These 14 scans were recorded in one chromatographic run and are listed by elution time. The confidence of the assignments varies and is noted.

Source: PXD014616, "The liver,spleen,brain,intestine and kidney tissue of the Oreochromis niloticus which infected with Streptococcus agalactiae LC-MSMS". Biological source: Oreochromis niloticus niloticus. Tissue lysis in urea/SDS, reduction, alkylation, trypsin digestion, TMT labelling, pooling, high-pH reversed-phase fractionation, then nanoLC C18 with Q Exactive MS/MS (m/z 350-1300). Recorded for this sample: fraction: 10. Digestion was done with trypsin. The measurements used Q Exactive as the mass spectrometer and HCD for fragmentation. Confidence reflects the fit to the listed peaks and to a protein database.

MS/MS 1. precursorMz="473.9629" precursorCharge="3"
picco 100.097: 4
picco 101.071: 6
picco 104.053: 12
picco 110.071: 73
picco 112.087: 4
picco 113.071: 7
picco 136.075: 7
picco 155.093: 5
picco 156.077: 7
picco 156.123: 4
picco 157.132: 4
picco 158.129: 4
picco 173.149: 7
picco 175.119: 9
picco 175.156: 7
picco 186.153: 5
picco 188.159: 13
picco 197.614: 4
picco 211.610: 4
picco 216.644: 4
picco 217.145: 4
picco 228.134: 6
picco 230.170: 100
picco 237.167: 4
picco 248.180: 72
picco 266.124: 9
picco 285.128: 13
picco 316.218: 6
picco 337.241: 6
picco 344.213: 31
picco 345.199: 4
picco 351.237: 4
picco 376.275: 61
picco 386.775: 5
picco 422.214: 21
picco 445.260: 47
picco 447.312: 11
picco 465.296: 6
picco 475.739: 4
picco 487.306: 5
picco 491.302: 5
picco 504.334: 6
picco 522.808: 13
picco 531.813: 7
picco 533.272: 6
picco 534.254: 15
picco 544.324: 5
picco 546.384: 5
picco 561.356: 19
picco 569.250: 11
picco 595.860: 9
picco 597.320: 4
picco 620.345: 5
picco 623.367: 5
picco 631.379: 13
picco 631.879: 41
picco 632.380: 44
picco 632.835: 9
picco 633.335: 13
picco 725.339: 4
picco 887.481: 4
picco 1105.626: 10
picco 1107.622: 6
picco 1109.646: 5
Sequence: unknown

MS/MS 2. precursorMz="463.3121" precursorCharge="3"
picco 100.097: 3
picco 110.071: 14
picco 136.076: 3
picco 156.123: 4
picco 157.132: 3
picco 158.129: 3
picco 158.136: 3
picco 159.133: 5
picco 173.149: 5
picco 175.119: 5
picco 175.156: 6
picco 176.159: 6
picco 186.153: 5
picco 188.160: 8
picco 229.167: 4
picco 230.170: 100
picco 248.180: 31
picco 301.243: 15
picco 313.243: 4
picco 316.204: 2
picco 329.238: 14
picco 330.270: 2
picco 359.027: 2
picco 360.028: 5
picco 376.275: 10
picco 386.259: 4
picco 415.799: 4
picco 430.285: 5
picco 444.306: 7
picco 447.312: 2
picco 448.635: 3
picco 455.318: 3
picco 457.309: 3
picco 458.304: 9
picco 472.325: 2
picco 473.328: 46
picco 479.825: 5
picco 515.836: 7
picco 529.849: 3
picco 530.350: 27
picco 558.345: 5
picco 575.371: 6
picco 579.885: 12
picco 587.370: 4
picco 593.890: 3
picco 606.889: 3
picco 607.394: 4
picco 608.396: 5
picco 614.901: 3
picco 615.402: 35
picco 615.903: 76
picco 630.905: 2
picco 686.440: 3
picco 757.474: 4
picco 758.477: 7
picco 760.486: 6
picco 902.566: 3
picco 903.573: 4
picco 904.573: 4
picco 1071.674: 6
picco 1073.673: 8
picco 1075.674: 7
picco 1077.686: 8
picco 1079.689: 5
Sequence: (+229.16)-TLGGK(+229.16)PK(+229.16)
Certainty: low
Assignments: whole tag (230.170), y1 (376.275), y3 2+ (415.799), b2 (444.306), y2-H2O (455.318), parent-H2O 3+ (457.309), b5 2+ (458.304), y2 (473.328), a4 (530.350), b4 (558.345)

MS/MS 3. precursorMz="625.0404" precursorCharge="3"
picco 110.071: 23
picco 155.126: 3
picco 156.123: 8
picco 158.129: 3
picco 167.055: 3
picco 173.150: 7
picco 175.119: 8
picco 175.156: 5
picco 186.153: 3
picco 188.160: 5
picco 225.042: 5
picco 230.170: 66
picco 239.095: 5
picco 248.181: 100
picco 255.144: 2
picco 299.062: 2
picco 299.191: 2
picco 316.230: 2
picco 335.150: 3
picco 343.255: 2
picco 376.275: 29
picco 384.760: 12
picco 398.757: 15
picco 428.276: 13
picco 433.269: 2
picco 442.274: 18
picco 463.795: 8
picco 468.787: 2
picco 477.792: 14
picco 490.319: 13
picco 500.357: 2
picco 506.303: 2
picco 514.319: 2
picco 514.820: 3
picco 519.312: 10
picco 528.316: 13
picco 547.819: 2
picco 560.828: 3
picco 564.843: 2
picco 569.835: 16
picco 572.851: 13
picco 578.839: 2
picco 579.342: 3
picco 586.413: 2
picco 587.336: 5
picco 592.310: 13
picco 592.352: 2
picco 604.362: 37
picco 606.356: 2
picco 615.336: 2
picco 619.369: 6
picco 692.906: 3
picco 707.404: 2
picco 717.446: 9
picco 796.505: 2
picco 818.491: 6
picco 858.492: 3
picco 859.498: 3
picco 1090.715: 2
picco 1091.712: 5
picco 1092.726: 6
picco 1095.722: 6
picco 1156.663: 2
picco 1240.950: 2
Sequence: not identified

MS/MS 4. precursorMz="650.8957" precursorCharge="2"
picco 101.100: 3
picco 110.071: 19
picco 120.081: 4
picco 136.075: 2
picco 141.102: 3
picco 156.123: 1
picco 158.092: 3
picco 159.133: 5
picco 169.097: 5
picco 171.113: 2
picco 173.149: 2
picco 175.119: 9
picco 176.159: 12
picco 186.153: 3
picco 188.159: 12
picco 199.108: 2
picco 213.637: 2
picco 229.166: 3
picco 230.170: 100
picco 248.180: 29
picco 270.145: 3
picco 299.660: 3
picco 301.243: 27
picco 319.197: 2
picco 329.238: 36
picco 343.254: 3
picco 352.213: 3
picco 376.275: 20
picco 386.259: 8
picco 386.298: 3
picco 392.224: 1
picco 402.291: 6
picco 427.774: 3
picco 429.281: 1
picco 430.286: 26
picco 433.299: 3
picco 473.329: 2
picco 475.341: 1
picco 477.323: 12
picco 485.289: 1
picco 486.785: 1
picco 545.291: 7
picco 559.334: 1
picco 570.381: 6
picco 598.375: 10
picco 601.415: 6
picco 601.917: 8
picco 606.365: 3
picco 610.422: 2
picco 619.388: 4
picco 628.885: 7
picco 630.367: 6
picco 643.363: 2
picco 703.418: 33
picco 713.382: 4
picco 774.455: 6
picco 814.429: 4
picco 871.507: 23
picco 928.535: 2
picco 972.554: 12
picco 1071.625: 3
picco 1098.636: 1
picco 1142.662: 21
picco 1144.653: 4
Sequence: (+229.16)-VTPAPETK(+229.16)
Certainty: very high
Assignments: whole tag (230.170), internal TPA (270.145), a1 (301.243), b1 (329.238), y4 2+ (352.213), y1 (376.275), a2 (402.291), b2 (430.286), y2 (477.323), y7 2+ (486.785), a4 (570.381), b4 (598.375), y3 (606.365), y4 (703.418), y5 (774.455), y6 (871.507), y7 (972.554)

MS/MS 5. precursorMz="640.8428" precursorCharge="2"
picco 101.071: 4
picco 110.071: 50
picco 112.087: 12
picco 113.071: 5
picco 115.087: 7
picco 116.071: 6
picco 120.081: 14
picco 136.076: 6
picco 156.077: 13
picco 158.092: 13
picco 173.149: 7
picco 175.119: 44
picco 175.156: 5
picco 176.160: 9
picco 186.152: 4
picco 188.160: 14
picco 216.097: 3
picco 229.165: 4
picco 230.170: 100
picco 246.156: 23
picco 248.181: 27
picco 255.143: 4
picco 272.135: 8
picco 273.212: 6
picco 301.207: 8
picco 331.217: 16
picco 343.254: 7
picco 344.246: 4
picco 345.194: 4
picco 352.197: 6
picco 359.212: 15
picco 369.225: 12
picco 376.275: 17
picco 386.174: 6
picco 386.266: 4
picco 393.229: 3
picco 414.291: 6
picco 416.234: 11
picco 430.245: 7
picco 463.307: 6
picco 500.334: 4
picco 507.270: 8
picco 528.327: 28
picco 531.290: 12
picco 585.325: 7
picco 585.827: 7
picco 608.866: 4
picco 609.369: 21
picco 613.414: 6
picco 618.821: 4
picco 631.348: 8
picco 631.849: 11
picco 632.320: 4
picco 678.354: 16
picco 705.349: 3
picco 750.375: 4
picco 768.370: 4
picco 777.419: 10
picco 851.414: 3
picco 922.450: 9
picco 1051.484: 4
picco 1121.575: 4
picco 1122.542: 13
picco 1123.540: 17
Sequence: (+229.16)-EATFVTNNR
Certainty: low
Assignments: immonium R-NH3 (112.087), immonium F (120.081), y1-NH3 (158.092), y1 (175.119), y2-NH3 (272.135), a1 (331.217), b1 (359.212), y3-NH3 (386.174), b2 (430.245), b3 (531.290), parent-H2O 2+ (631.849), parent-NH3 2+ (632.320), b4 (678.354), y6 (750.375), b5 (777.419), y7 (851.414), y8 (922.450)

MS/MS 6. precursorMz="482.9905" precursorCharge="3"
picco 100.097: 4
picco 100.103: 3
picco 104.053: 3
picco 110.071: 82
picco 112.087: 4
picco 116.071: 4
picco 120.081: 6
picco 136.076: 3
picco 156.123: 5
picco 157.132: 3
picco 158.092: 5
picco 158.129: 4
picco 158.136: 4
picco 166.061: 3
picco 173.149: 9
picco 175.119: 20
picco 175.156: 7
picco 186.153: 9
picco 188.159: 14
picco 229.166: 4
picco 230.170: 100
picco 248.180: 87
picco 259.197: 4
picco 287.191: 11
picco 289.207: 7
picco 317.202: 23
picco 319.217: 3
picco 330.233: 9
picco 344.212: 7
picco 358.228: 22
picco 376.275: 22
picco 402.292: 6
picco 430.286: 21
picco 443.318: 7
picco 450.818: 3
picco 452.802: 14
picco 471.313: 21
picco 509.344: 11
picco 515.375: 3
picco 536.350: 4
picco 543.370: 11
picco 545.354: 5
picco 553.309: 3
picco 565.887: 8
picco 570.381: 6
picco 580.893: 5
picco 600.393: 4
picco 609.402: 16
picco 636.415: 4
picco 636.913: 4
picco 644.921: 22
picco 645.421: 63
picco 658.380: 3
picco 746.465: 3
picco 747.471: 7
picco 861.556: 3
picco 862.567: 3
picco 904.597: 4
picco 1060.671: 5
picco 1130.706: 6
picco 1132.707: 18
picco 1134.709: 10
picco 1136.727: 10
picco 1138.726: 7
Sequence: (+229.16)-SILGK(+229.16)NK(+229.16)
Certainty: moderate
Assignments: whole tag (230.170), a1 (289.207), b1 (317.202), y1 (376.275), a2 (402.292), b2 (430.286), y4 2+ (452.802), y5 2+ (509.344), a3 (515.375), b6 2+ (536.350), b3 (543.370), y6 2+ (565.887), b4 (600.393), y4 (904.597)

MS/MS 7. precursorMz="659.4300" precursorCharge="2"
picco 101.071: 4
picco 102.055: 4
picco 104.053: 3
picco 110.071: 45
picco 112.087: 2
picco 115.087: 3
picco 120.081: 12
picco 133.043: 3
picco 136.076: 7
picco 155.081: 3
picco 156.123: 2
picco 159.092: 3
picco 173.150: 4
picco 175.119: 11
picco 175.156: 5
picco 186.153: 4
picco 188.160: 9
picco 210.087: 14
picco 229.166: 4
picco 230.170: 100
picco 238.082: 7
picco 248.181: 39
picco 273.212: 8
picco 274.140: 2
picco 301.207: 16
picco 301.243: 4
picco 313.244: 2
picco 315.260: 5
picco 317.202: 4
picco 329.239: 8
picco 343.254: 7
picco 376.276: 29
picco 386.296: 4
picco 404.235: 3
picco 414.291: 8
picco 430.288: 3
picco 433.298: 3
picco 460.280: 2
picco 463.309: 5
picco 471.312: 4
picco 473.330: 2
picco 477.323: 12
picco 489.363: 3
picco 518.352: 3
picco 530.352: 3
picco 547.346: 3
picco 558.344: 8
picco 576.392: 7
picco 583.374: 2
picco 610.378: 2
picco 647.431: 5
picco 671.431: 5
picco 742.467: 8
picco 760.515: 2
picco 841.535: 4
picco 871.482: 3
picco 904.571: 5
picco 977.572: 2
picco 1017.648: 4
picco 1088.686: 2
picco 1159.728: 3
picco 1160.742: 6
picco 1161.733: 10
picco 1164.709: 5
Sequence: (+229.16)-ALGISATVK(+229.16)
Certainty: low
Alternatives: (+229.16)-ALGSIATVK(+229.16) - very low; (+229.16)-ALGISAVTK(+229.16) - very low
Assignments (first sequence): whole tag (230.170), a1 (273.212), b1 (301.207), y1 (376.276), a2 (386.296), b2 (414.291), b3 (471.312), y3 (576.392), y4 (647.431), b5 (671.431), b6 (742.467), y7 (904.571), y8 (1017.648)

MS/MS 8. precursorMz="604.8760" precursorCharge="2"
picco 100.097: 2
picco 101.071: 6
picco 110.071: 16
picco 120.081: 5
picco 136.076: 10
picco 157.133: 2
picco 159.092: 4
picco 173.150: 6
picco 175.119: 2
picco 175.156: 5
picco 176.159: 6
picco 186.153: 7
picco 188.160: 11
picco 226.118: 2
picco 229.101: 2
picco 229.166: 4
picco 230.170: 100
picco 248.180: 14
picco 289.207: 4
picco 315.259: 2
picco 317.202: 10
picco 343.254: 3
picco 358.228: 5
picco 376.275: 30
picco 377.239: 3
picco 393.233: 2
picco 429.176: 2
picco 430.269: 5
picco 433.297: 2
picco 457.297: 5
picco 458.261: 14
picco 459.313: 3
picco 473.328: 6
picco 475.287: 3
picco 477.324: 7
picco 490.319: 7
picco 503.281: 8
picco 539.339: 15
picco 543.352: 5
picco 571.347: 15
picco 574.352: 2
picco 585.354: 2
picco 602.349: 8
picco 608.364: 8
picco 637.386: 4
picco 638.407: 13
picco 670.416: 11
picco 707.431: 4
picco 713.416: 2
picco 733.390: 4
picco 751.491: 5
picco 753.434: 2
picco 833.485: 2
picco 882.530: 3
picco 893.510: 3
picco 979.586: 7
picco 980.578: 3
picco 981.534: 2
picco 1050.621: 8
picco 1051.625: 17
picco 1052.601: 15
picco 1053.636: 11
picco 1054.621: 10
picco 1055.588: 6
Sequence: (+229.16)-LGGNVYK(+229.16)
Certainty: moderate
Assignments: immonium Y (136.076), whole tag (230.170), a1 (315.259), b1 (343.254), y1 (376.275), b3 (457.297), y2 (539.339), y3 (638.407)

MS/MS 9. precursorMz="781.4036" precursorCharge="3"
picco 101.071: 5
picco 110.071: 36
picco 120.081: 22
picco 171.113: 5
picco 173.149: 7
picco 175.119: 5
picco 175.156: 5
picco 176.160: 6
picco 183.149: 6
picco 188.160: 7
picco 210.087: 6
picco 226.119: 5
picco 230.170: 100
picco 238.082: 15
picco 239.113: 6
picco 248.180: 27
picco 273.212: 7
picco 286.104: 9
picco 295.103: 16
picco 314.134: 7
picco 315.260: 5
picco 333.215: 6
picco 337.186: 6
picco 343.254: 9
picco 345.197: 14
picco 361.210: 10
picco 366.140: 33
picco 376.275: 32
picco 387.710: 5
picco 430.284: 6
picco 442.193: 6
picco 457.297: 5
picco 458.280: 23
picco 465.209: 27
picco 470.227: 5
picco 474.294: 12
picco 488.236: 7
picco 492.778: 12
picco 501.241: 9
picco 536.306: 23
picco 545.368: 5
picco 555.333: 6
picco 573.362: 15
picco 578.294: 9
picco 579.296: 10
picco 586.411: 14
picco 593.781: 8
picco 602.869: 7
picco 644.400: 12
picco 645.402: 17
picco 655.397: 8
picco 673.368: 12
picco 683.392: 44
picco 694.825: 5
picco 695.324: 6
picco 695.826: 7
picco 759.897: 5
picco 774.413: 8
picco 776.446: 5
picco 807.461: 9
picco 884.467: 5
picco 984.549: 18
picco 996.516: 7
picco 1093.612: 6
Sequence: (+229.16)-DLPQPTDQSFPLTHC(+57.02)K(+229.16)
Certainty: high
Assignments: immonium Q (101.071), immonium H (110.071), immonium F (120.081), whole tag (230.170), internal PTD (314.134), y3 2+ (337.186), b1 (345.197), y1 (376.275), y4 2+ (387.710), a2 (430.284), internal QPTD (442.193), b2 (458.280), y6 2+ (492.778), y2 (536.306), b3 (555.333), a4 (655.397), y3 (673.368), b4 (683.392), y4 (774.413), y6 (984.549), b7 (996.516)

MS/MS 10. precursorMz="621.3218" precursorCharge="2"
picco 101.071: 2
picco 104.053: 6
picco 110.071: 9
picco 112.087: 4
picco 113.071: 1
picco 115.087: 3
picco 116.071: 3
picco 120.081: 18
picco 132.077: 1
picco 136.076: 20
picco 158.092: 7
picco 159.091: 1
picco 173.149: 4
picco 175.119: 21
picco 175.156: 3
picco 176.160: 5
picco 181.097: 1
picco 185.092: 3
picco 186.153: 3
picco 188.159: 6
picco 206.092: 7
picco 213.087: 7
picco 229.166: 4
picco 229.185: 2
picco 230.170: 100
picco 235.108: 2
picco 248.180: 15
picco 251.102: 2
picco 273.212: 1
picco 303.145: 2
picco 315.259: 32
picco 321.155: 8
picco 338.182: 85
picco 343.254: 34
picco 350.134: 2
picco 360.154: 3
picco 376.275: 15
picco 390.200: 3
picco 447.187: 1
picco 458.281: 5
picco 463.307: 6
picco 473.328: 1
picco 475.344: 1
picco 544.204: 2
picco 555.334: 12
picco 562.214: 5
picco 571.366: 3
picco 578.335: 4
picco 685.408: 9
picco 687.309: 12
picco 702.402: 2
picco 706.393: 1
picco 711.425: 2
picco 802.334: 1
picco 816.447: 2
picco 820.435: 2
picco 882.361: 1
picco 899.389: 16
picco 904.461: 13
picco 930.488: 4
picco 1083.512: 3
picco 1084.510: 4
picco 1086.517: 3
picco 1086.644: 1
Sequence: no reliable match
Several fragments fit a peptide of similar m/z: (+229.16)-IDLNMNINQDSK(+229.16) (3+, m/z 621.67): y1 (376.275), b2 (458.281), y2 (463.307), b3 (571.366), y3 (578.335), b4 (685.408), y4 (706.393), b5 (816.447), y5 (820.435), b6 (930.488)

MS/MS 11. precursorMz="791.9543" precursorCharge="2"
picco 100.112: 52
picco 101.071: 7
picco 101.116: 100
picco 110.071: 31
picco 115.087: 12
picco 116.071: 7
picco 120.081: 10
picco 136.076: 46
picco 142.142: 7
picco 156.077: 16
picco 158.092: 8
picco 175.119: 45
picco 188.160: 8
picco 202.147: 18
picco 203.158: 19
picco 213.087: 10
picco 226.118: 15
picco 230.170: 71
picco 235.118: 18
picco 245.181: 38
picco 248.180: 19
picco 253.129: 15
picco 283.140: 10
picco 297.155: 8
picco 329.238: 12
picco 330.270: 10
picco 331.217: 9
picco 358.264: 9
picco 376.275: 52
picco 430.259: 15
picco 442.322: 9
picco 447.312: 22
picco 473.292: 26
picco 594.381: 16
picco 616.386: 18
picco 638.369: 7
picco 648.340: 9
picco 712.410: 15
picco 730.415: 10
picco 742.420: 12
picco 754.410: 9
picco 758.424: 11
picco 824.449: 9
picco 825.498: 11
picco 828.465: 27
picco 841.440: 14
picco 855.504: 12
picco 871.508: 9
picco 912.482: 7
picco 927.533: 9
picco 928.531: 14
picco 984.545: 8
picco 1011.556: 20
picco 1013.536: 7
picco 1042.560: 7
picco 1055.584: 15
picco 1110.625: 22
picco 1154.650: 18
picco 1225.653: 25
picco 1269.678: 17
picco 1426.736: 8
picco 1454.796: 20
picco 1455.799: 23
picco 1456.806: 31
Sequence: unidentified

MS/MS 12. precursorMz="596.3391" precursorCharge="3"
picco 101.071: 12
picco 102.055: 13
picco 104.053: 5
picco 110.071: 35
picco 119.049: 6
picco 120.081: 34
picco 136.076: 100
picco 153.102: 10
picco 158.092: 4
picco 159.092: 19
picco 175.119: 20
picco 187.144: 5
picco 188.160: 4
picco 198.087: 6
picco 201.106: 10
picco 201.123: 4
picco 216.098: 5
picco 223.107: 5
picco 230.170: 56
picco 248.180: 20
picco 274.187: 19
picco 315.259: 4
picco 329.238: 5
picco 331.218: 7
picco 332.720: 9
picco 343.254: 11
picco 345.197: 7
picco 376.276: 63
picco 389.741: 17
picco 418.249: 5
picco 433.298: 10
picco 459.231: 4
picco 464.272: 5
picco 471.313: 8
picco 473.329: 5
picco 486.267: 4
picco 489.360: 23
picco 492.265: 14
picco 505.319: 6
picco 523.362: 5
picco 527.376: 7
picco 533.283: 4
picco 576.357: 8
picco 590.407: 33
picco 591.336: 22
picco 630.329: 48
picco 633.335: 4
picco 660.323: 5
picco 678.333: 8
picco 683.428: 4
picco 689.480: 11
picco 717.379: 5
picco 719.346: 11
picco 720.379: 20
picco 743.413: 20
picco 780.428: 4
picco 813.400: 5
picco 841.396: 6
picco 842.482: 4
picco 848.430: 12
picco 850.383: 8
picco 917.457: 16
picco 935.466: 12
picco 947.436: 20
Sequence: (+229.16)-DFVEQSYVTLK(+229.16)
Certainty: very high
Assignments: immonium Q (101.071), immonium E (102.055), immonium F (120.081), immonium Y (136.076), internal QS-H2O (198.087), internal VT (201.123), internal QS (216.098), whole tag (230.170), b1 (345.197), y1 (376.276), a2 (464.272), y2 (489.360), b2 (492.265), y3 (590.407), b3 (591.336), y4 (689.480), b4 (720.379), b5 (848.430), b6-H2O (917.457), b6 (935.466)

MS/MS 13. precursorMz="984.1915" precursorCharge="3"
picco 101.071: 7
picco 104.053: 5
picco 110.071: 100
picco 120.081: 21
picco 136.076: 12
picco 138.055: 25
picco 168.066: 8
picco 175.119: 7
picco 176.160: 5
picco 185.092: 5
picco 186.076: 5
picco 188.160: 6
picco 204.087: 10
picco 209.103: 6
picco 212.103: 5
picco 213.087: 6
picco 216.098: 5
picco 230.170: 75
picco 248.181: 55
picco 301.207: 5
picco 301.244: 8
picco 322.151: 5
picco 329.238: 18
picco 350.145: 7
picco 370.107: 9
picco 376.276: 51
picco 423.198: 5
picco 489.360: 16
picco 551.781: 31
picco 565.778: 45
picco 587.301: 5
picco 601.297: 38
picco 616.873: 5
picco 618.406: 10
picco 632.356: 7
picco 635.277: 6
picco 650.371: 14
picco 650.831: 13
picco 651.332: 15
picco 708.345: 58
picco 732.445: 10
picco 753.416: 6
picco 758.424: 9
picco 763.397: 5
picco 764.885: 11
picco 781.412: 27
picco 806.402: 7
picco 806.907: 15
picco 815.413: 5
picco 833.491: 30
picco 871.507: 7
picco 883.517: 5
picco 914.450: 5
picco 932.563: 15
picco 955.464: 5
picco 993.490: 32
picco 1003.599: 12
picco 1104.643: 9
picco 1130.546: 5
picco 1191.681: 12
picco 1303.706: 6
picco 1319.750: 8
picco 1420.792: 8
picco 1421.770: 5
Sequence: unassigned

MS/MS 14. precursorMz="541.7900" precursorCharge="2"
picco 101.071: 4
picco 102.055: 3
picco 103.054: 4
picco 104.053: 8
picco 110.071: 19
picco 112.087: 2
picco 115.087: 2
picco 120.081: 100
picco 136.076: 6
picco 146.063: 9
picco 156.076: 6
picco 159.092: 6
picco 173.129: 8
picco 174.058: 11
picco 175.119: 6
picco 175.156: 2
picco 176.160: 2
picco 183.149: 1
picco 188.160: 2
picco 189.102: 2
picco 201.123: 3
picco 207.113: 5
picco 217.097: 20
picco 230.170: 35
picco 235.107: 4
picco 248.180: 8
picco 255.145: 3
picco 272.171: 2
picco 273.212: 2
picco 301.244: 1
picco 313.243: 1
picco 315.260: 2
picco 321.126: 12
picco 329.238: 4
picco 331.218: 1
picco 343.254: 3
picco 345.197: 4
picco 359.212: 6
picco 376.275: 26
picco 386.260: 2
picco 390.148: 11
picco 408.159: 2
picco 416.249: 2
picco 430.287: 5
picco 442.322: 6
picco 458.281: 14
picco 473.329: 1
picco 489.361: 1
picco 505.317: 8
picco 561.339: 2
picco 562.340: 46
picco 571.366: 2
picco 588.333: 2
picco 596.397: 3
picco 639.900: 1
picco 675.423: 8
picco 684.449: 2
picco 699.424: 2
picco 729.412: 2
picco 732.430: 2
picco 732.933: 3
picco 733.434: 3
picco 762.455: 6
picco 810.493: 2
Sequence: (+42.01)-MFSLGEK(+229.16)
Certainty: high
Assignments: immonium E (102.055), immonium M (104.053), immonium F (120.081), a1 (146.063), internal SL-CO (173.129), b1 (174.058), internal SL (201.123), internal FS-CO (207.113), internal FS-H2O (217.097), whole tag (230.170), internal FS (235.107), b2 (321.126), y1 (376.275), b3-H2O (390.148), b3 (408.159), y2 (505.317), y3 (562.340), y4 (675.423), y5 (762.455)